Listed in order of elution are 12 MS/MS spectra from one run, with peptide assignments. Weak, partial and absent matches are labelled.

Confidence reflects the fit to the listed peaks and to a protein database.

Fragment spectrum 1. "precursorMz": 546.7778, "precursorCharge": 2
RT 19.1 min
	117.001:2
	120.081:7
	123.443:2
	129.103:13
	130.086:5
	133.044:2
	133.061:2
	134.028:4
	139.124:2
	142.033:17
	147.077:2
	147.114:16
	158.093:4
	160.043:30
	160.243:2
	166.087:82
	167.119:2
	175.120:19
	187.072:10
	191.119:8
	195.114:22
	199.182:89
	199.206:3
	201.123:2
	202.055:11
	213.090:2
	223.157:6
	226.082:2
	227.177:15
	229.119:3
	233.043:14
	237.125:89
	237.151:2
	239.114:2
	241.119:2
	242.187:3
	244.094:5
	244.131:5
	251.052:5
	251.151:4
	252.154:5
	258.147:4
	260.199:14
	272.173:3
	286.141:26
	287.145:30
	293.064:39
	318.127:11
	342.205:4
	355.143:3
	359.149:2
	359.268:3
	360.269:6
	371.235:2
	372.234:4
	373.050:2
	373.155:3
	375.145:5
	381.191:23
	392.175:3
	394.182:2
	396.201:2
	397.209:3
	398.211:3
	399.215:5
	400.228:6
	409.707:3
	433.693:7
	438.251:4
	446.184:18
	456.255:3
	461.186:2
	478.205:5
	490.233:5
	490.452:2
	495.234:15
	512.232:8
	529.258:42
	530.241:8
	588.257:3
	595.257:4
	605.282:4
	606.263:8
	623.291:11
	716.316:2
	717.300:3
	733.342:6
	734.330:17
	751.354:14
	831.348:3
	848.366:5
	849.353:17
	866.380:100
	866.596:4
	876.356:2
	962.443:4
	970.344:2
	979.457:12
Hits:
#1 LIDQQNHN(-nh3)K, probability 0.65
#2 LIDQQN(-nh3)HNK, probability 0.10
The peaks do not settle the modification site.
Assigned peaks (first sequence):
  866.380 y7
  199.182 a2
  381.191 y3
  849.353 y7-NH3
  734.330 y6-NH3
  147.114 y1
  495.234 y4
  227.177 b2
  751.354 y6
  129.103 y1-H2O
  979.457 y8
  623.291 y5
  606.263 y5-NH3
  433.693 y7++
  848.366 y7-H2O
  244.131 y2
  130.086 y1-NH3
  478.205 y4-NH3
  490.233 y8++
  342.205 b3
  962.443 y8-NH3

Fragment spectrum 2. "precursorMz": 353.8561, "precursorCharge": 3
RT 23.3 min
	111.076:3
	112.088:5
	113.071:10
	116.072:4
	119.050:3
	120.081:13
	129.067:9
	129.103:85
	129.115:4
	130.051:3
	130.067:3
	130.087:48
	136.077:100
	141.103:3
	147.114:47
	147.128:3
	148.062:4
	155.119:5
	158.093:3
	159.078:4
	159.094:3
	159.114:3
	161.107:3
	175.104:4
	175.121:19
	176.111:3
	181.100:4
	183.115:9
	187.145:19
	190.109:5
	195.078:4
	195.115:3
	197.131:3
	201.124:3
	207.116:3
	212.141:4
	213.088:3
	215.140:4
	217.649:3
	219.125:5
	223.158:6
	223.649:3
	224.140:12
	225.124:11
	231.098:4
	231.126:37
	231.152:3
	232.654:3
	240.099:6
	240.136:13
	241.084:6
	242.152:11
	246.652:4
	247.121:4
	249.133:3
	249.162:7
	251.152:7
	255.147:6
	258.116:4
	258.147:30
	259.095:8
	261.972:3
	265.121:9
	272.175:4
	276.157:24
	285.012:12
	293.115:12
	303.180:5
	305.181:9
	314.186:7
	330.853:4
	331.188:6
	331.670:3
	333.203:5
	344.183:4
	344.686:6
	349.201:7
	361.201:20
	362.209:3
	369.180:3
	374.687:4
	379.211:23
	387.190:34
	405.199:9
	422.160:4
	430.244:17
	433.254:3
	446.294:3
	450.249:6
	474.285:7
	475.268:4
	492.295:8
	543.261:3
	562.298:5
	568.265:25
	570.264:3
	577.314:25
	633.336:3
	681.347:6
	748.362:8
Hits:
#1 (+26)-SKHLYEEK, probability 0.85
PTMs: an acetaldehyde adduct on the N-terminus
Assigned peaks:
  136.077 imm(Y)
  129.103 y1-H2O
  130.087 y1-NH3
  147.114 y1
  387.190 y3-H2O
  258.147 y2-H2O
  568.265 y4
  276.157 y2
  379.211 b3
  361.201 b3-H2O
  224.140 b2-H2O
  293.115 internal-YE
  242.152 b2
  225.124 b2-NH3
  265.121 internal-YE-CO
  405.199 y3
  259.095 internal-EE
  492.295 b4
  251.152 internal-HL
  474.285 b4-H2O
  681.347 y5
  241.084 internal-EE-H2O
  223.158 internal-HL-CO
  190.109 b3++
  475.268 b4-NH3
  231.098 internal-EE-CO
  246.652 b4++
  422.160 internal-YEE
  543.261 internal-HLYE
  130.067 y2-NH3++

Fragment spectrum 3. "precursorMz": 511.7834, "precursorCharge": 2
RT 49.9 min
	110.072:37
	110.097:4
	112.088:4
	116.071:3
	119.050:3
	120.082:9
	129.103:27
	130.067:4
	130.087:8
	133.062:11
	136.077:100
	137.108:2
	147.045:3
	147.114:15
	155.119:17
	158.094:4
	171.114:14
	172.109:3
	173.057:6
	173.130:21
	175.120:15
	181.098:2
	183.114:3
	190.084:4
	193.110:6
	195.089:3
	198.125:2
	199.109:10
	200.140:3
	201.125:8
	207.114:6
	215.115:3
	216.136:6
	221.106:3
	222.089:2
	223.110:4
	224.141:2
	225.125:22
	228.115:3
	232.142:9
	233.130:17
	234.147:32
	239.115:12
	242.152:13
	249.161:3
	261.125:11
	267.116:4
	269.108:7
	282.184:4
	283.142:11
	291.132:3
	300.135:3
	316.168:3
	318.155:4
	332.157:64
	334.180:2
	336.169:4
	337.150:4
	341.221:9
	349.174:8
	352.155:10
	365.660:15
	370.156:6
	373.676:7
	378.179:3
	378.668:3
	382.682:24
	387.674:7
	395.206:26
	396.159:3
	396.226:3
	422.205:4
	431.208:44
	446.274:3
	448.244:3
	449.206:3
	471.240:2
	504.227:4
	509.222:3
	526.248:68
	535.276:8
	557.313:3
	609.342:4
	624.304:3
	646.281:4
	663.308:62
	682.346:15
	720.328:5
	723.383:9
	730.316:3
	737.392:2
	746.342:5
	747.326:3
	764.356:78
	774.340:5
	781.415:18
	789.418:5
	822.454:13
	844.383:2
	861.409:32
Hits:
#1 (+26)-SKVFSVDSK, probability 0.75
Assigned peaks:
  234.147 y2
  129.103 y1-H2O
  225.125 b2-NH3
  781.415 y7
  682.346 y6
  147.114 y1
  242.152 b2
  120.082 imm(F)
  341.221 b3
  130.087 y1-NH3
  349.174 y3
  535.276 y5
  216.136 y2-H2O
  789.418 b7
  316.168 internal-VFS-H2O
  448.244 y4
  449.206 internal-FSVD
  557.313 b5-H2O
  334.180 internal-VFS
  224.141 b2-H2O

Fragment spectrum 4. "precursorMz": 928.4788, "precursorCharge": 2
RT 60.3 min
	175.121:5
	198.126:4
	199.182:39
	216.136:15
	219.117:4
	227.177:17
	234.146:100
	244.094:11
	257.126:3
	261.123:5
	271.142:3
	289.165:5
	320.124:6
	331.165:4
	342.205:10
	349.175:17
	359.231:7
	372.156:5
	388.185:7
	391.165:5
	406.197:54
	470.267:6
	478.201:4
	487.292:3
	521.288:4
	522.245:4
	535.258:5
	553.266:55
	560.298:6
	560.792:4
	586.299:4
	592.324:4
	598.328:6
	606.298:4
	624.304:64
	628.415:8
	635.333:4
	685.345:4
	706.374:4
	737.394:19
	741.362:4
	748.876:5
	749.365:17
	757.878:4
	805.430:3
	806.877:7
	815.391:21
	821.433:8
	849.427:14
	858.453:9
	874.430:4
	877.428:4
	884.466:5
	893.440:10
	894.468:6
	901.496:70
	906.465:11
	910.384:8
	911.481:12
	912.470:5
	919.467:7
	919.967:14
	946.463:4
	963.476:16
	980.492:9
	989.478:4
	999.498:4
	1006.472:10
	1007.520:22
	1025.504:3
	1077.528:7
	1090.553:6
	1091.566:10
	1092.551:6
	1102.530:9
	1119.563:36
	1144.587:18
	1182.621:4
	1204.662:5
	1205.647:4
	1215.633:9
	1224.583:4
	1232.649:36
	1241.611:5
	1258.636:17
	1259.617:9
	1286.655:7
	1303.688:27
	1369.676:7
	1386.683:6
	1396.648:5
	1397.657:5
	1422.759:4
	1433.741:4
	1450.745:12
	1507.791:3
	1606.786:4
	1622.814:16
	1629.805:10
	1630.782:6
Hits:
#1 LIDQQNHNK(fo)IAFGDSK, probability 0.90
PTMs: formylation on K9
Elemental formula: C80H126N24O27
Assigned peaks:
  234.146 y2
  624.304 y6
  553.266 y5
  406.197 y4
  199.182 a2
  1119.563 b9
  1232.649 b10
  1303.688 b11
  1007.520 y9
  815.391 y14++
  737.394 y7
  1144.587 y10
  227.177 b2
  1258.636 y11
  349.175 y3
  749.365 y13-NH3++
  963.476 b8
  1622.814 b14
  216.136 y2-H2O
  919.967 parent-NH3++
  849.427 b7
  1450.745 b12
  244.094 internal-DQ
  342.205 b3
  1091.566 a9
  1215.633 b10-NH3
  1102.530 b9-NH3
  821.433 a7
  1369.676 y12-NH3
  1286.655 b11-NH3
  806.877 y14-NH3++
  919.467 parent-H2O++
  388.185 y4-H2O
  320.124 internal-FGD
  598.328 b5
  470.267 b4
  1386.683 y12
  535.258 y5-H2O
  1241.611 y11-NH3
  391.165 internal-AFGD
  748.876 y13-H2O++
  372.156 internal-DQQ
  1422.759 a12
  1433.741 b12-NH3
  606.298 y6-H2O
  219.117 internal-AF
  521.288 internal-HNK(fo)I
  331.165 y3-H2O
  757.878 y13++
  522.245 internal-NHNK(fo)
  257.126 internal-QQ
  1507.791 b13
  271.142 internal-NK(fo)

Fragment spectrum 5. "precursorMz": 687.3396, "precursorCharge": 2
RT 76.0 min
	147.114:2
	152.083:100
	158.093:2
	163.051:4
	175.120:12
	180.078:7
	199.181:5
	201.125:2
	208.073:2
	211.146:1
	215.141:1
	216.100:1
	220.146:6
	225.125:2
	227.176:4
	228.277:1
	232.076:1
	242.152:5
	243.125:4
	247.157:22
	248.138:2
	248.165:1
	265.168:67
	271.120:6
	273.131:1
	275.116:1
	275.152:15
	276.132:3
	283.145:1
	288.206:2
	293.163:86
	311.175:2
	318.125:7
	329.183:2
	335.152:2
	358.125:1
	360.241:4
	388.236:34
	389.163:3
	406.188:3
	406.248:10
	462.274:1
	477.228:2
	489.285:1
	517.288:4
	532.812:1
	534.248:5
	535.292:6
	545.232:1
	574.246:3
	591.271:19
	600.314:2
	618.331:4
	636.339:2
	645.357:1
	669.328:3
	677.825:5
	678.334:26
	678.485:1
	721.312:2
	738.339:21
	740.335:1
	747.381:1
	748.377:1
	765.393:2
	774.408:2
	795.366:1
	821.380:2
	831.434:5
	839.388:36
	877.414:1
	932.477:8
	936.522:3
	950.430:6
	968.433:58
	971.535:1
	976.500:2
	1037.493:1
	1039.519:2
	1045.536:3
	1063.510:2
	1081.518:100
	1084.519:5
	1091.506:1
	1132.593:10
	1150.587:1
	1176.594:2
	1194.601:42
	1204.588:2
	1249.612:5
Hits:
#1 (ac)-HLIETFGGAAC(cam)R, probability 0.85
PTMs: acetylation on the N-terminus and carbamidomethylation on C11
Elemental formula: C59H92N18O18S
Species: Bombyx mori
Assigned peaks:
  152.083 a1
  1081.518 y10
  293.163 b2
  265.168 a2
  968.433 y9
  1194.601 y11
  839.388 y8
  388.236 b3-H2O
  678.334 parent-H2O++
  738.339 y7
  591.271 y6
  275.152 b2-H2O
  175.120 y1
  406.248 b3
  180.078 b1
  318.125 y2-NH3
  535.292 b4
  950.430 y9-H2O
  534.248 y5
  199.181 internal-LI-CO
  618.331 b5-H2O
  227.176 internal-LI
  389.163 y3-NH3
  574.246 y6-NH3
  406.188 y3
  1063.510 y10-H2O
  765.393 b6-H2O
  636.339 b5
  158.093 y1-NH3
  477.228 y4
  1039.519 b10
  335.152 y2
  721.312 y7-NH3
  1176.594 y11-H2O
  821.380 y8-H2O
  232.076 internal-AC(cam)

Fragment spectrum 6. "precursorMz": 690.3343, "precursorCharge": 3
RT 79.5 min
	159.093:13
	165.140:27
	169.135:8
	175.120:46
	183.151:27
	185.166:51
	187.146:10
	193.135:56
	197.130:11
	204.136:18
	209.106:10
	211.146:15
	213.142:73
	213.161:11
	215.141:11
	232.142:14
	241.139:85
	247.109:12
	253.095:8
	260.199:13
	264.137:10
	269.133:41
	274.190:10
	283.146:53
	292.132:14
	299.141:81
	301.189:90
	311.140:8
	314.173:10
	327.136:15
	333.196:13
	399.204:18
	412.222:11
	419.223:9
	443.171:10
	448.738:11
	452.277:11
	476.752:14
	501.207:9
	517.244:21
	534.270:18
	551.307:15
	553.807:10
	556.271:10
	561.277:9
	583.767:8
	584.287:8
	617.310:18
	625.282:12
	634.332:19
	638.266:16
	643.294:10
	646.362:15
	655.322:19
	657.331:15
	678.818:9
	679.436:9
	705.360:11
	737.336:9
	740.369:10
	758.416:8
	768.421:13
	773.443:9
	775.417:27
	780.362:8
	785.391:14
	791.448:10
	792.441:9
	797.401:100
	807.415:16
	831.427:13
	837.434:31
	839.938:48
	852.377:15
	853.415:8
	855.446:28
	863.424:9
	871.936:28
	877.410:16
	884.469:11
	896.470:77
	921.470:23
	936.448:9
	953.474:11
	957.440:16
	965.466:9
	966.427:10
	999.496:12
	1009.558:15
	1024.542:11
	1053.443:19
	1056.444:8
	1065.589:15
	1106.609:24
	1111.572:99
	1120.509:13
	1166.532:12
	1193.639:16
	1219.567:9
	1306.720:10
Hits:
#1 YYEANMIK(cam)DVQFTYAR, probability 0.35
#2 YYEANM(cam)IKDVQFTYAR, probability 0.05
The peaks do not settle the modification site.
Assigned peaks (first sequence):
  299.141 a2
  175.120 y1
  871.936 y14++
  807.415 y13++
  327.136 b2
  999.496 y8
  884.469 y7
  953.474 y15++
  863.424 y14-NH3++
  780.362 b12++

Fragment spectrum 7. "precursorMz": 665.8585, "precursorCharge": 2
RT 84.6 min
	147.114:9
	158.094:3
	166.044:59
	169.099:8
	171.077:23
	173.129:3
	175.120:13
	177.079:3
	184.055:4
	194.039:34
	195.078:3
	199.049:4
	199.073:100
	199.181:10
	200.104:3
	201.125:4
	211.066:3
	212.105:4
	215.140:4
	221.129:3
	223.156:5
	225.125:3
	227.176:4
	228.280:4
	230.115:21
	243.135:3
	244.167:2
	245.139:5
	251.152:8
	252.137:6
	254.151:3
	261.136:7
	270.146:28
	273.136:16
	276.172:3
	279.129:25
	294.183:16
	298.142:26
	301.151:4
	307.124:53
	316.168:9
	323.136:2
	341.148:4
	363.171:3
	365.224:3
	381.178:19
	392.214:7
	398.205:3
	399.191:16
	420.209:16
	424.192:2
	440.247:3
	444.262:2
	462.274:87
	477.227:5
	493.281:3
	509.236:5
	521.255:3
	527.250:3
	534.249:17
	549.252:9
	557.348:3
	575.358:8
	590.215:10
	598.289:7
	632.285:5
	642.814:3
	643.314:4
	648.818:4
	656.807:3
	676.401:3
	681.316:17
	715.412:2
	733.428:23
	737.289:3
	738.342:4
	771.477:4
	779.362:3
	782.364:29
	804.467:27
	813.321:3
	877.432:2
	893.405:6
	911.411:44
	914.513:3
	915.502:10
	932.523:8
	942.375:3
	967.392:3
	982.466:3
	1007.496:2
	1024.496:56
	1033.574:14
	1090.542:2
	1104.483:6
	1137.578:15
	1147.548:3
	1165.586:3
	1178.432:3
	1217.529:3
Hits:
#1 (+26)-DGVTQAGTLPAFK, probability 0.90
PTMs: an acetaldehyde adduct on the N-terminus
Assigned peaks:
  199.073 b2
  462.274 y4
  270.146 a3
  804.467 y8
  298.142 b3
  733.428 y7
  171.077 a2
  230.115 internal-AGT
  381.178 b4-H2O
  294.183 y2
  399.191 b4
  1033.574 y10
  915.502 y9-NH3
  316.168 internal-PAF
  147.114 y1
  575.358 y5
  932.523 y9
  598.289 b6
  509.236 b5-H2O
  301.151 internal-TQA
  212.105 internal-AGT-H2O
  738.342 b8-H2O
  365.224 y3
  914.513 y9-H2O
  276.172 y2-H2O
  527.250 b5
  676.401 y6
  715.412 y7-H2O
  444.262 y4-H2O

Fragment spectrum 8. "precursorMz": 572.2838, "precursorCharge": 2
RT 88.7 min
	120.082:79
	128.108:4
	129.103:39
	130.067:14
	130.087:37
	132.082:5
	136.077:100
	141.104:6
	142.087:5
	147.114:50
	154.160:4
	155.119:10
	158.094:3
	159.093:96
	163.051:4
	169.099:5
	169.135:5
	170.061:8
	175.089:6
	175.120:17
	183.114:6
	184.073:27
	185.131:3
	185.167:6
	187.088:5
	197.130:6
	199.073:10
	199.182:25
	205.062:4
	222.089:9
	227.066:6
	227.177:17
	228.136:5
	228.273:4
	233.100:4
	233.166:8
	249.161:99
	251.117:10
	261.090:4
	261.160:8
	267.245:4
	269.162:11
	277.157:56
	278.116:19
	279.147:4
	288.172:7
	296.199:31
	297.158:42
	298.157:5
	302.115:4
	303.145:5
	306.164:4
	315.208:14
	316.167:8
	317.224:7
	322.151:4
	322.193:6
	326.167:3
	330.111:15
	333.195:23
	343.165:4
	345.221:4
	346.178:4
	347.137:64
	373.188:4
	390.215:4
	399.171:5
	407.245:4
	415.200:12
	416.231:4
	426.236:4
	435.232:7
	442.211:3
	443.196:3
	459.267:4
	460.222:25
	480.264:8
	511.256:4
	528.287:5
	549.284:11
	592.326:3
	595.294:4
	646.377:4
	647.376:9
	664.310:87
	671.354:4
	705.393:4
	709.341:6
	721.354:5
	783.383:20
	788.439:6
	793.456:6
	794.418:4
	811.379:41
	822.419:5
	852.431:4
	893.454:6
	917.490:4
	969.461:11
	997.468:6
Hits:
#1 HP(ox)ALNDFWK, probability 0.40
#2 H(ox)PALNDFWK, probability 0.35
The peaks do not settle the modification site.
Assigned peaks (first sequence):
  159.093 imm(W)
  664.310 b6
  120.082 imm(F)
  147.114 y1
  811.379 b7
  129.103 y1-H2O
  130.087 y1-NH3
  333.195 y2
  783.383 a7
  969.461 a8
  549.284 b5
  251.117 b2
  480.264 y3
  316.167 y2-NH3
  435.232 b4
  709.341 y5
  997.468 b8
  893.454 y7
  822.419 y6
  407.245 a4
  343.165 internal-LND
  322.151 b3
  233.100 b2-H2O
  595.294 y4

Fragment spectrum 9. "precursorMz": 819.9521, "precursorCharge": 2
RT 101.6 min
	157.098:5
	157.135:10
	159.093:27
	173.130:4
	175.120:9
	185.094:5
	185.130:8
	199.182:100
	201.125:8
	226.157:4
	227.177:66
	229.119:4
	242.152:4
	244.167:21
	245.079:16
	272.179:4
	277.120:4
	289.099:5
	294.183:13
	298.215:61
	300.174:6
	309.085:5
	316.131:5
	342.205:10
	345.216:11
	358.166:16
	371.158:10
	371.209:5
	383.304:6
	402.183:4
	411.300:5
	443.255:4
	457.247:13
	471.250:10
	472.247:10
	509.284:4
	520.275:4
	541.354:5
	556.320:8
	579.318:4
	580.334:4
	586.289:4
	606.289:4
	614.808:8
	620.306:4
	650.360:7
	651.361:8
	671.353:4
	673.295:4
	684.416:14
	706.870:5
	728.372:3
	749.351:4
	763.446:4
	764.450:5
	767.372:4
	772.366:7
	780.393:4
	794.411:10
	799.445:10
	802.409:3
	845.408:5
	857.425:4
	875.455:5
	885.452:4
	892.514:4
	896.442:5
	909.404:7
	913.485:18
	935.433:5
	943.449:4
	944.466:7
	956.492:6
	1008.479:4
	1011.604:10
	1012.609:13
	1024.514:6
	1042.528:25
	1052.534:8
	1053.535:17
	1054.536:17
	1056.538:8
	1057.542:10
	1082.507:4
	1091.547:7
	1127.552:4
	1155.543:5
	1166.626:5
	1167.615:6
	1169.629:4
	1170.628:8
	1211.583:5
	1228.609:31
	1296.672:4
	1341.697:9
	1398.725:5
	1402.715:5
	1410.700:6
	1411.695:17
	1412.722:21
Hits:
#1 LIALWENN(deam)KVYFK, probability 0.95
PTMs: deamidation on N8
Elemental formula: C80H119N17O20
Assigned peaks:
  199.182 a2
  227.177 b2
  298.215 b3
  1228.609 y9
  159.093 imm(W)
  1042.528 y8
  1412.722 y11
  913.485 y7
  684.416 y5
  457.247 y3
  294.183 y2
  157.135 internal-IA-CO
  799.445 y6
  1341.697 y10
  556.320 y4
  614.808 y9++
  185.130 internal-IA
  300.174 internal-LW
  1024.514 y8-H2O
  383.304 a4
  706.870 y11++
  316.131 internal-WE
  411.300 b4
  1211.583 y9-NH3
  371.209 internal-ALW
  606.289 y9-NH3++
  272.179 internal-LW-CO
  671.353 y10++

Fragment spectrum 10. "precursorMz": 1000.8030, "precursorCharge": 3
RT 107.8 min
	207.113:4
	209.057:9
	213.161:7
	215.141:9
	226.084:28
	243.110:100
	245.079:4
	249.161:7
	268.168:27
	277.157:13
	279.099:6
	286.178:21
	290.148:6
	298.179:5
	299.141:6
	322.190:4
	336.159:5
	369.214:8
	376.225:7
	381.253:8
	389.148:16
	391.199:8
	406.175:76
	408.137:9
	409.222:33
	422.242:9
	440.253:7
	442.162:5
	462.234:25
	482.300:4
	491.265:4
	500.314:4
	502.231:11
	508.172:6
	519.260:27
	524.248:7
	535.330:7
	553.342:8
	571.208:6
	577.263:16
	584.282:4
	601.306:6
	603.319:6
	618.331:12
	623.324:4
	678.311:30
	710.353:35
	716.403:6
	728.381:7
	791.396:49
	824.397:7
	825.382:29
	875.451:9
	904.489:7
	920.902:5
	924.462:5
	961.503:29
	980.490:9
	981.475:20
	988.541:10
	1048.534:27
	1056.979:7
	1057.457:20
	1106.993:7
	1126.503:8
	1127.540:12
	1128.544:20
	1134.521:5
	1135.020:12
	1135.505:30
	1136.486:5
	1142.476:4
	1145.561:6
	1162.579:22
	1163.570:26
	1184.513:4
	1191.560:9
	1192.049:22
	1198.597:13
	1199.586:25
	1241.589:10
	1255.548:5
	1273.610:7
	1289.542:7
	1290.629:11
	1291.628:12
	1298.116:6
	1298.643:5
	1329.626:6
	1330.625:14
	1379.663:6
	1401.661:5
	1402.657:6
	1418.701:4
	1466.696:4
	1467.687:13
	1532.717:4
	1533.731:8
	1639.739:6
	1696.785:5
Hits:
#1 ALTITAYYDEYYN(deam)QQNSGILTDATDR, probability 0.60
#2 ALTITAYYDEYYNQQN(deam)SGILTDATDR, probability 0.25
#3 ALTITAYYDEYYNQQ(deam)NSGILTDATDR, probability 0.10
The peaks do not settle the modification site.
Assigned peaks (first sequence):
  791.396 y7
  678.311 y6
  961.503 y9
  1048.534 y10
  268.168 b3-H2O
  462.234 y4
  1162.579 y11
  286.178 b3
  577.263 y5
  1467.687 b12
  1291.628 y12 isotope
  1290.629 y12
  391.199 y3
  1533.731 y14
  553.342 b6-H2O
  381.253 b4-H2O
  904.489 y8
  1273.610 y12-NH3
  1402.657 y13-NH3 isotope
  571.208 internal-YYDE
  1145.561 y11-NH3
  716.403 b7-H2O
  290.148 y2
  1401.661 y13-NH3
  1696.785 y15
  442.162 internal-YYD
  336.159 internal-TAY
  1418.701 y13
  500.314 b5
  482.300 b5-H2O

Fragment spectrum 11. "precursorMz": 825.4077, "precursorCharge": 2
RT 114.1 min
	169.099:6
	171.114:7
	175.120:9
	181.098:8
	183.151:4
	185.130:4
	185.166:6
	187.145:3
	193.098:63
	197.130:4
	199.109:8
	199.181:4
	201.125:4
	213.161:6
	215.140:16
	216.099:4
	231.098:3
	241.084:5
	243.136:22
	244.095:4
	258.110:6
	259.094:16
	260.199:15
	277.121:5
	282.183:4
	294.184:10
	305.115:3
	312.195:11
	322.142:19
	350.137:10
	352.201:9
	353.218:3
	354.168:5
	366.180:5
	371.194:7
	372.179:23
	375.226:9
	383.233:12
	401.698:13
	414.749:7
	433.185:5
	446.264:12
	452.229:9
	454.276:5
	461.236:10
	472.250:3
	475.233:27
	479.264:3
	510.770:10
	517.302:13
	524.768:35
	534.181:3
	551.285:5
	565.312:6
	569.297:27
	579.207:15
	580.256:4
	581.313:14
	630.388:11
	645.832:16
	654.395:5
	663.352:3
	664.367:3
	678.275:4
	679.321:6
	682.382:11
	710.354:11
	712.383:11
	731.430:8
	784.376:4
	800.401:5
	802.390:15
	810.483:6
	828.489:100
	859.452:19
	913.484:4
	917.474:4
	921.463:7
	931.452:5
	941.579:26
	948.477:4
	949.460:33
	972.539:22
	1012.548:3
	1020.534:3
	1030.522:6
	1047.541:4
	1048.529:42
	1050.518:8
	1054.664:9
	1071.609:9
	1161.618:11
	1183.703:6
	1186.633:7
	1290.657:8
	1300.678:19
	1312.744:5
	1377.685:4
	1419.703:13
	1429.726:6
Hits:
#1 (cam)-YENDVLFFIYNR, probability 0.85
PTMs: carbamidomethylation on the N-terminus
Elemental formula: C78H108N18O22
Assigned peaks:
  193.098 a1
  972.539 y7
  1300.678 y10
  322.142 a2
  859.452 y6
  579.207 b4
  712.383 y5
  350.137 b2
  175.120 y1
  1071.609 y8
  452.229 y3
  1186.633 y9
  565.312 y4
  1429.726 y11
  678.275 b5

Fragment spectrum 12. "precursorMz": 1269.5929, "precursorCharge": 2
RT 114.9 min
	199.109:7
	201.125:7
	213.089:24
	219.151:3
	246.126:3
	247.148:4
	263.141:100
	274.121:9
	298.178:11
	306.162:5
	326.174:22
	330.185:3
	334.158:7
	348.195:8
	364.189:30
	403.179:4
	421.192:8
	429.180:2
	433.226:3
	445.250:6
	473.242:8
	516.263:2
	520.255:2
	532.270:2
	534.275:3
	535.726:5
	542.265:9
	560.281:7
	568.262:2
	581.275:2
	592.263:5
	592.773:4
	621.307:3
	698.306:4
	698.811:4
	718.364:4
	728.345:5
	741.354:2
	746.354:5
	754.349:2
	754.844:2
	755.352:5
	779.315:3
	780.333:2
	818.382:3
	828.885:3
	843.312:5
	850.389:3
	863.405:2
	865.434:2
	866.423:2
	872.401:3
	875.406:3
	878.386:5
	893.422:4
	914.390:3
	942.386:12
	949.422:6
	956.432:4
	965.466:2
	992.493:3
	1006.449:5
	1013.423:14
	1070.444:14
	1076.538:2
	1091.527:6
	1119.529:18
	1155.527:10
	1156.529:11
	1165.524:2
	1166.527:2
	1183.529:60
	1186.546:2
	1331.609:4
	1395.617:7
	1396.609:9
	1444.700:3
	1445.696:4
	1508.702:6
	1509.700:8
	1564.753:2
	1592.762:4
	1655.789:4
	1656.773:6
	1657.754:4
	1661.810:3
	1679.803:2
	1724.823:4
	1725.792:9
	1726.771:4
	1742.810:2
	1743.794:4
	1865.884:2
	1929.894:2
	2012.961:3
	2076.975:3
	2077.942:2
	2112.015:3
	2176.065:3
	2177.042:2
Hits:
#1 M(ox)AFGHD(-h2o)GEVAGLPDIFSWFVTPF, probability 0.25
#2 M(ox)AFGHDGE(-h2o)VAGLPDIFSWFVTPF, probability 0.10
The peaks do not settle the modification site.
Assigned peaks (first sequence):
  263.141 y2
  1183.529 b12
  364.189 y3
  213.089 internal-PD
  326.174 internal-LPD
  1119.529 b12-CH4SO
  1070.444 b11
  1013.423 b10
  942.386 b9
  298.178 internal-VTP
  1156.529 a12 isotope
  1155.527 a12
  274.121 internal-SW
  1396.609 b14 isotope
  1509.700 b15 isotope
  348.195 internal-IFS
  421.192 internal-FSW
  473.242 internal-PDIF
  201.125 internal-VT
  199.109 internal-TP
  1395.617 b14
  334.158 internal-WF
  445.250 y4-H2O
  1508.702 b15
  949.422 b10-CH4SO
  306.162 internal-WF-CO
  878.386 b9-CH4SO
  746.354 internal-PDIFSW
  592.263 b12++
  535.726 b11++
  1006.449 b11-CH4SO
  843.312 b8
  403.179 internal-FSW-H2O
  698.811 b14++ isotope
  247.148 internal-FV
  1445.696 b15-CH4SO isotope
  698.306 b14++
  1655.789 b16
  1331.609 b14-CH4SO
  330.185 internal-IFS-H2O
  914.390 a9
  246.126 internal-SW-CO
  219.151 internal-FV-CO
  1444.700 b15-CH4SO
  779.315 b8-CH4SO
  534.275 internal-IFSW
  433.226 internal-WFV
  754.844 b15++
  1166.527 b12-H2O isotope
  1742.810 b17
  1165.524 b12-H2O
  568.262 internal-FSWF
  865.434 y7-H2O

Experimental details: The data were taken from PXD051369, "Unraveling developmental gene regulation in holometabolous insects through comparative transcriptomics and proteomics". The sample comes from Bombyx mori. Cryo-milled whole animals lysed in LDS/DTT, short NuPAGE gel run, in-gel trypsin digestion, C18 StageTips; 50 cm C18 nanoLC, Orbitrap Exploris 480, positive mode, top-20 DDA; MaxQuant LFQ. The protease here was trypsin. Spectra were acquired by HCD fragmentation; the instrument was Orbitrap Exploris 480.